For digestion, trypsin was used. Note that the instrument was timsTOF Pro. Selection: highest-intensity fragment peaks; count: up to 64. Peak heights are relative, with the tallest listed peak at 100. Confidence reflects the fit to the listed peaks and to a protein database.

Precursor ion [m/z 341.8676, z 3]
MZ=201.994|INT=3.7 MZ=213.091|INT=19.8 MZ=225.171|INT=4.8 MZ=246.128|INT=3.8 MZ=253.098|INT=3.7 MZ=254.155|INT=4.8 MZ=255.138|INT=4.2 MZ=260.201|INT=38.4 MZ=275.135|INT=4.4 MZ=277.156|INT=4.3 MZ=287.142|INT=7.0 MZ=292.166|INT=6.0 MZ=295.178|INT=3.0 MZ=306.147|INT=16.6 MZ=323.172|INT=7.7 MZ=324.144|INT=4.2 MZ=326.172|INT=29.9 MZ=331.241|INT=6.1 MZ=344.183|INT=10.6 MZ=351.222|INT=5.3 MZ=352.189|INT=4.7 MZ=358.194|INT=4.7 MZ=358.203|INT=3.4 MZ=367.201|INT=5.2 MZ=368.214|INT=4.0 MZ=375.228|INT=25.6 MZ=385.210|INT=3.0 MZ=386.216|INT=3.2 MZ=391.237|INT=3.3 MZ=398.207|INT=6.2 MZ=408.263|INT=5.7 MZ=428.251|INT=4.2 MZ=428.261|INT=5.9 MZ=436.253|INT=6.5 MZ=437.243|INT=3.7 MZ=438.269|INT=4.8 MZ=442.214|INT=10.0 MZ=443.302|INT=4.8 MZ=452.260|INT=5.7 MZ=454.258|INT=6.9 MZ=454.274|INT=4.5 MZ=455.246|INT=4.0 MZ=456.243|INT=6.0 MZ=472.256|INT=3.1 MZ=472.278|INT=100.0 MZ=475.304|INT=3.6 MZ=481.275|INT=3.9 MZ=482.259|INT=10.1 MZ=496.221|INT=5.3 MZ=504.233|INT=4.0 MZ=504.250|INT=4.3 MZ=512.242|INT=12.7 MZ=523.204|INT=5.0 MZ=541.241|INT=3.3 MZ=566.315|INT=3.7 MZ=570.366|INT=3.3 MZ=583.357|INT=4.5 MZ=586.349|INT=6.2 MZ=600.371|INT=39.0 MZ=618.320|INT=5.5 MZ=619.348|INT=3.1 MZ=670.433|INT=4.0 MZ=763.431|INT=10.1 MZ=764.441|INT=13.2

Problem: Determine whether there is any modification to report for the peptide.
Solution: No, nothing to report.

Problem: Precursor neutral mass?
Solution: Applying (m/z − 1.00728) × 3 yields 1022.581 Da.

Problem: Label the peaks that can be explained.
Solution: y2 = 260.201, PDL internal = 326.172, y3-NH3 = 358.194, y3 = 375.228, y4-H2O = 454.274, y4-NH3 = 455.246, y4 = 472.278, YKPD internal = 504.250, y5 = 600.371, y6 = 763.431

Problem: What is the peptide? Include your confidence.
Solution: FIYKPDLK
Probability correct: 0.98

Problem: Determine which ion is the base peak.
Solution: The peak at m/z 472.278 belongs to y4, i.e. the last 4 residues (PDLK), charge 1+.

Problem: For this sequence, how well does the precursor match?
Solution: The m/z calculates to 341.8673, so the error is +0.9 ppm.